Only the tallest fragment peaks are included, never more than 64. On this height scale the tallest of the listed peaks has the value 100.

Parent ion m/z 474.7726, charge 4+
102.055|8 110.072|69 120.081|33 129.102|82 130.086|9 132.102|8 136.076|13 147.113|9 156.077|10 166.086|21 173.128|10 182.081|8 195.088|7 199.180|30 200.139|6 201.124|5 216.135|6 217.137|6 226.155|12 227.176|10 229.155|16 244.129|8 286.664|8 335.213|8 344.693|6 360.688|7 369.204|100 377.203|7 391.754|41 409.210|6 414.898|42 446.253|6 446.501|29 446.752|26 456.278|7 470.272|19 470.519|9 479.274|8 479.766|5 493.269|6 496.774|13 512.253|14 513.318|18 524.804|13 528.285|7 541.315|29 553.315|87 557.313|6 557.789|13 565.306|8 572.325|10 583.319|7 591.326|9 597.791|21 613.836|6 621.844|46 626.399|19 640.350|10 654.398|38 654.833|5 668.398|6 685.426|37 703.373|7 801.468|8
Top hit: RAIEALHGHELRPGRAL
Estimated probability: 0.99
Monoisotopic mass: 1895.0602 Da
Matched intensity: 41%
Bonds covered: 10 of 16
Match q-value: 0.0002
Source protein: RNA-binding protein 14 (RBM14, Q96PK6)
Position in protein: 50-66
Organism: Homo sapiens
Residues whose order the peaks leave open: R1-E4, P13-A16
Interpreted peaks:
102.055 → Imm-E
110.072 → Imm-H
132.102 → y1+
335.213 → y6++
391.754 → y7++
414.898 → y11+++
456.278 → y8++
470.272 → b4+
470.519 → p-NH3++++
493.269 → b9++
513.318 → y5+
524.804 → y9++
541.315 → b5+
553.315 → y10++
557.789 → b10++
621.844 → y11++
626.399 → a6+
654.398 → b6+

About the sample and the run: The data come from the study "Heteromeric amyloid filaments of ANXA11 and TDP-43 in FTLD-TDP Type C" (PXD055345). In terms of species, the sample is from Homo sapiens. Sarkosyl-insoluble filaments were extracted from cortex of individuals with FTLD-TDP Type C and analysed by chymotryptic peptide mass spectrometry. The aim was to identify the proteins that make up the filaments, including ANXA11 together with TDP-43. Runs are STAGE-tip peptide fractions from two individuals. Sample details: material: prefrontal cortex, sarkosyl-insoluble filament extract; clinical group: FTLD-TDP type C; extract: sarkosyl-insoluble, chymotrypsin digest; fraction: 4. Proteolysis: chymotrypsin. MS/MS on Q Exactive Plus, fragmentation by HCD.